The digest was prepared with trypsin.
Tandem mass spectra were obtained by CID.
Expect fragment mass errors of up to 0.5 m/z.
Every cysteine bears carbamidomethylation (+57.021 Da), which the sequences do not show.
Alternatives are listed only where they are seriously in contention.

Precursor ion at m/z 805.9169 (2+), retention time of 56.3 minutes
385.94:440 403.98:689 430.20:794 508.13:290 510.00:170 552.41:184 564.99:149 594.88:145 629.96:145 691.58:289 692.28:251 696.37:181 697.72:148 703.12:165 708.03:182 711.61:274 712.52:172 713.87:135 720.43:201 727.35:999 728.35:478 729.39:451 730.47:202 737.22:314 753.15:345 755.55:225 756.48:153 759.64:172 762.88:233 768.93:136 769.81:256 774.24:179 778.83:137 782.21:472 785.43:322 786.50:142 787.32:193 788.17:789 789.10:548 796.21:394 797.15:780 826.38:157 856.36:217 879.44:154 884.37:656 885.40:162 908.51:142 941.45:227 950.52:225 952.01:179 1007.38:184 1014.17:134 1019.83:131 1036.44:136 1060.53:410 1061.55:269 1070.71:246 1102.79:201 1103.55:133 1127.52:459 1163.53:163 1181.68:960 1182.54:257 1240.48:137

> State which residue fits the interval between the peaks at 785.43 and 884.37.
Observed difference: 98.94. Matching residue: valine (V). Residue mass: 99.07.

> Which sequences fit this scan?
LAGELGEDVPSLPEGK [very strong, 99%]

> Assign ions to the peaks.
430.20 [y4]; 727.35 [y7]; 826.38 [y8]; 941.45 [y9]; 1127.52 [y11]; 1240.48 [y12]; 713.87 [y14^2]; 785.43 [b8]; 884.37 [b9]; 1181.68 [b12]; 1163.53 [b12-H2O]; 856.36 [a9]; 797.15 [precursor-H2O^2]; 728.35 [y7 13C]; 786.50 [b8 13C]; 885.40 [b9 13C]; 1182.54 [b12 13C]

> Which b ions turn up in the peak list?
b8, b9 and b12.

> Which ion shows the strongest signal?
The identity of the m/z 727.35 peak is y7: the last 7 residues (PSLPEGK), charge 1+.